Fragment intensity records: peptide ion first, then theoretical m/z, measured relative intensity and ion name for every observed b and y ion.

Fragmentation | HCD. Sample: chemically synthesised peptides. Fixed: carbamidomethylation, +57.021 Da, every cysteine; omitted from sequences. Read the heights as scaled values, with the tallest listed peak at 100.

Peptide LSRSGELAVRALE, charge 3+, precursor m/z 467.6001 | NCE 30
mz: 148.060 ab: 26 assignment: y1
mz: 201.123 ab: 2 assignment: b2
mz: 261.145 ab: 3 assignment: y2
mz: 294.179 ab: 1 assignment: y5++
mz: 315.664 ab: 7 assignment: b6++
mz: 329.698 ab: 3 assignment: y6++
mz: 332.182 ab: 1 assignment: y3
mz: 372.206 ab: 5 assignment: b7++
mz: 386.240 ab: 1 assignment: y7++
mz: 407.725 ab: 1 assignment: b8++
mz: 444.257 ab: 1 assignment: b4
mz: 488.283 ab: 20 assignment: y4
mz: 501.278 ab: 5 assignment: b5
mz: 535.309 ab: 13 assignment: b10++
mz: 570.828 ab: 25 assignment: b11++
mz: 587.351 ab: 66 assignment: y5
mz: 600.838 ab: 5 assignment: y11++
mz: 627.370 ab: 30 assignment: b12++
mz: 630.321 ab: 100 assignment: b6
mz: 644.354 ab: 44 assignment: y12++
mz: 658.388 ab: 86 assignment: y6
mz: 743.405 ab: 27 assignment: b7
mz: 771.472 ab: 10 assignment: y7
mz: 814.442 ab: 9 assignment: b8
mz: 1044.568 ab: 1 assignment: y10

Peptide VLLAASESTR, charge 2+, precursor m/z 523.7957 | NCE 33
mz: 175.119 ab: 6 assignment: y1
mz: 213.160 ab: 100 assignment: b2
mz: 276.167 ab: 2 assignment: y2
mz: 290.140 ab: 1 assignment: y5++
mz: 325.659 ab: 1 assignment: y6++
mz: 326.244 ab: 19 assignment: b3
mz: 361.177 ab: 1 assignment: y7++
mz: 363.199 ab: 10 assignment: y3
mz: 397.281 ab: 3 assignment: b4
mz: 417.719 ab: 3 assignment: y8++
mz: 468.318 ab: 1 assignment: b5
mz: 492.241 ab: 6 assignment: y4
mz: 579.273 ab: 26 assignment: y5
mz: 650.310 ab: 50 assignment: y6
mz: 721.348 ab: 68 assignment: y7
mz: 771.425 ab: 1 assignment: b8
mz: 834.432 ab: 69 assignment: y8
mz: 947.516 ab: 5 assignment: y9

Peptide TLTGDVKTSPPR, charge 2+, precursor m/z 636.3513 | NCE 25
mz: 175.119 ab: 3 assignment: y1
mz: 215.139 ab: 23 assignment: b2
mz: 272.172 ab: 2 assignment: y2
mz: 316.187 ab: 7 assignment: b3
mz: 369.224 ab: 17 assignment: y3
mz: 373.208 ab: 1 assignment: b4
mz: 392.737 ab: 4 assignment: y7++
mz: 450.251 ab: 1 assignment: y8++
mz: 456.257 ab: 10 assignment: y4
mz: 478.762 ab: 15 assignment: y9++
mz: 488.235 ab: 10 assignment: b5
mz: 529.285 ab: 100 assignment: y10++
mz: 557.304 ab: 22 assignment: y5
mz: 585.828 ab: 9 assignment: y11++
mz: 587.304 ab: 7 assignment: b6
mz: 685.399 ab: 23 assignment: y6
mz: 715.398 ab: 3 assignment: b7
mz: 784.468 ab: 17 assignment: y7
mz: 816.446 ab: 5 assignment: b8
mz: 899.495 ab: 4 assignment: y8
mz: 903.478 ab: 9 assignment: b9
mz: 956.516 ab: 18 assignment: y9
mz: 1057.564 ab: 39 assignment: y10

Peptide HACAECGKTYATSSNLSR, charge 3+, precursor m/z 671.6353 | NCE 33
mz: 175.119 ab: 20 assignment: y1
mz: 209.103 ab: 59 assignment: b2
mz: 440.171 ab: 17 assignment: b4
mz: 508.208 ab: 31 assignment: b9++
mz: 569.214 ab: 25 assignment: b5
mz: 576.310 ab: 19 assignment: y5
mz: 663.342 ab: 51 assignment: y6
mz: 729.244 ab: 19 assignment: b6
mz: 764.390 ab: 73 assignment: y7
mz: 786.266 ab: 26 assignment: b7
mz: 835.427 ab: 100 assignment: y8
mz: 902.901 ab: 29 assignment: y16++
mz: 914.361 ab: 16 assignment: b8
mz: 938.420 ab: 44 assignment: y17++
mz: 998.490 ab: 90 assignment: y9
mz: 1099.538 ab: 72 assignment: y10
mz: 1284.654 ab: 10 assignment: y12

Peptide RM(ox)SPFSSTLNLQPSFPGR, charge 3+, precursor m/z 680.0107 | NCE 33
mz: 175.119 ab: 8 assignment: y1
mz: 318.152 ab: 1 assignment: b5++
mz: 329.193 ab: 14 assignment: y3
mz: 330.677 ab: 12 assignment: y6++
mz: 361.668 ab: 3 assignment: b6++
mz: 391.176 ab: 1 assignment: b3
mz: 476.262 ab: 7 assignment: y4
mz: 563.294 ab: 9 assignment: y5
mz: 569.271 ab: 1 assignment: b10++
mz: 625.814 ab: 8 assignment: b11++
mz: 635.297 ab: 7 assignment: b5
mz: 660.346 ab: 100 assignment: y6
mz: 722.329 ab: 10 assignment: b6
mz: 788.405 ab: 9 assignment: y7
mz: 809.361 ab: 6 assignment: b7
mz: 901.489 ab: 7 assignment: y8
mz: 910.409 ab: 13 assignment: b8
mz: 1015.532 ab: 9 assignment: y9
mz: 1023.493 ab: 8 assignment: b9
mz: 1137.536 ab: 11 assignment: b10
mz: 1378.678 ab: 2 assignment: b12

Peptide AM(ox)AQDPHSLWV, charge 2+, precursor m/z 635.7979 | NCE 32
mz: 118.086 ab: 13 assignment: y1
mz: 219.080 ab: 100 assignment: b2
mz: 290.117 ab: 30 assignment: b3
mz: 304.166 ab: 33 assignment: y2
mz: 418.175 ab: 4 assignment: b4
mz: 427.677 ab: 7 assignment: b8++
mz: 484.219 ab: 3 assignment: b9++
mz: 533.202 ab: 17 assignment: b5
mz: 600.279 ab: 2 assignment: y10++
mz: 641.341 ab: 12 assignment: y5
mz: 738.393 ab: 86 assignment: y6
mz: 767.314 ab: 5 assignment: b7
mz: 853.420 ab: 9 assignment: y7
mz: 854.346 ab: 11 assignment: b8
mz: 967.430 ab: 22 assignment: b9
mz: 981.479 ab: 4 assignment: y8
mz: 1052.516 ab: 29 assignment: y9

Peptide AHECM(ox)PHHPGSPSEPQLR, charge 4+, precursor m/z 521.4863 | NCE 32
mz: 175.119 ab: 8 assignment: y1
mz: 209.103 ab: 22 assignment: b2
mz: 257.161 ab: 50 assignment: y4++
mz: 288.203 ab: 10 assignment: y2
mz: 338.146 ab: 4 assignment: b3
mz: 413.725 ab: 7 assignment: y7++
mz: 416.262 ab: 14 assignment: y3
mz: 419.834 ab: 4 assignment: b11+++
mz: 508.695 ab: 12 assignment: b8++
mz: 513.314 ab: 100 assignment: y4
mz: 585.732 ab: 7 assignment: b10++
mz: 629.248 ab: 24 assignment: b11++
mz: 642.357 ab: 9 assignment: y5
mz: 721.290 ab: 9 assignment: b13++
mz: 729.389 ab: 8 assignment: y6
mz: 879.324 ab: 4 assignment: b7
mz: 1016.383 ab: 7 assignment: b8

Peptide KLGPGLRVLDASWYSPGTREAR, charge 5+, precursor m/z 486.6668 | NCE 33
mz: 175.119 ab: 19 assignment: y1
mz: 242.186 ab: 4 assignment: b2
mz: 246.156 ab: 22 assignment: y2
mz: 262.812 ab: 8 assignment: y7+++
mz: 266.154 ab: 1 assignment: y4++
mz: 291.823 ab: 1 assignment: y8+++
mz: 299.208 ab: 2 assignment: b3
mz: 316.677 ab: 1 assignment: y5++
mz: 345.188 ab: 5 assignment: y6++
mz: 361.737 ab: 1 assignment: b7++
mz: 375.199 ab: 2 assignment: y3
mz: 393.714 ab: 50 assignment: y7++
mz: 411.271 ab: 3 assignment: b8++
mz: 437.230 ab: 66 assignment: y8++
mz: 453.282 ab: 1 assignment: b5
mz: 467.813 ab: 3 assignment: b9++
mz: 518.762 ab: 100 assignment: y9++
mz: 525.327 ab: 22 assignment: b10++
mz: 560.846 ab: 15 assignment: b11++
mz: 604.362 ab: 20 assignment: b12++
mz: 611.802 ab: 21 assignment: y10++
mz: 632.347 ab: 1 assignment: y5
mz: 655.318 ab: 3 assignment: y11++
mz: 689.369 ab: 2 assignment: y6
mz: 697.401 ab: 3 assignment: b13++
mz: 786.422 ab: 1 assignment: y7
mz: 873.454 ab: 1 assignment: y8
mz: 1049.647 ab: 1 assignment: b10
mz: 1207.716 ab: 1 assignment: b12

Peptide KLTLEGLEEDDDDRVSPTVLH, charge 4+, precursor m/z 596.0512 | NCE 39
mz: 156.077 ab: 100 assignment: y1
mz: 242.186 ab: 3 assignment: b2
mz: 269.161 ab: 21 assignment: y2
mz: 283.668 ab: 3 assignment: y5++
mz: 343.234 ab: 1 assignment: b3
mz: 368.229 ab: 3 assignment: y3
mz: 454.769 ab: 2 assignment: y8++
mz: 456.318 ab: 4 assignment: b4
mz: 469.277 ab: 1 assignment: y4
mz: 512.283 ab: 5 assignment: y9++
mz: 566.330 ab: 4 assignment: y5
mz: 569.796 ab: 3 assignment: y10++
mz: 585.361 ab: 2 assignment: b5
mz: 627.310 ab: 4 assignment: y11++
mz: 642.382 ab: 17 assignment: b6
mz: 684.823 ab: 4 assignment: y12++
mz: 749.344 ab: 5 assignment: y13++
mz: 755.466 ab: 7 assignment: b7
mz: 815.384 ab: 2 assignment: b14++
mz: 884.509 ab: 2 assignment: b8

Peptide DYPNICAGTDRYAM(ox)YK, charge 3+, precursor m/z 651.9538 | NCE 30
mz: 147.113 ab: 9 assignment: y1
mz: 279.098 ab: 11 assignment: b2
mz: 310.176 ab: 7 assignment: y2
mz: 424.210 ab: 2 assignment: y6++
mz: 457.212 ab: 3 assignment: y3
mz: 532.247 ab: 8 assignment: y8++
mz: 560.758 ab: 11 assignment: y9++
mz: 596.277 ab: 16 assignment: y10++
mz: 676.292 ab: 48 assignment: y11++
mz: 732.834 ab: 42 assignment: y12++
mz: 789.856 ab: 43 assignment: y13++
mz: 838.382 ab: 100 assignment: y14++
mz: 1120.509 ab: 5 assignment: y9
mz: 1191.546 ab: 5 assignment: y10
mz: 1351.577 ab: 3 assignment: y11

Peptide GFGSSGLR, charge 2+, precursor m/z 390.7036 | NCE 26
mz: 175.119 ab: 3 assignment: y1
mz: 205.097 ab: 14 assignment: b2
mz: 260.148 ab: 1 assignment: y5++
mz: 262.119 ab: 3 assignment: b3
mz: 288.203 ab: 1 assignment: y2
mz: 345.224 ab: 3 assignment: y3
mz: 349.151 ab: 1 assignment: b4
mz: 362.193 ab: 2 assignment: y7++
mz: 432.257 ab: 10 assignment: y4
mz: 519.289 ab: 12 assignment: y5
mz: 576.310 ab: 100 assignment: y6

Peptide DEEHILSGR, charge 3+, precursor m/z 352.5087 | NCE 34
mz: 160.090 ab: 2 assignment: y3++
mz: 175.119 ab: 28 assignment: y1
mz: 216.632 ab: 1 assignment: y4++
mz: 232.140 ab: 19 assignment: y2
mz: 245.077 ab: 4 assignment: b2
mz: 256.093 ab: 1 assignment: b4++
mz: 319.172 ab: 100 assignment: y3
mz: 341.703 ab: 20 assignment: y6++
mz: 374.119 ab: 1 assignment: b3
mz: 406.225 ab: 3 assignment: y7++
mz: 432.257 ab: 64 assignment: y4
mz: 470.746 ab: 1 assignment: y8++
mz: 511.178 ab: 7 assignment: b4
mz: 545.341 ab: 35 assignment: y5
mz: 624.262 ab: 1 assignment: b5
mz: 682.399 ab: 2 assignment: y6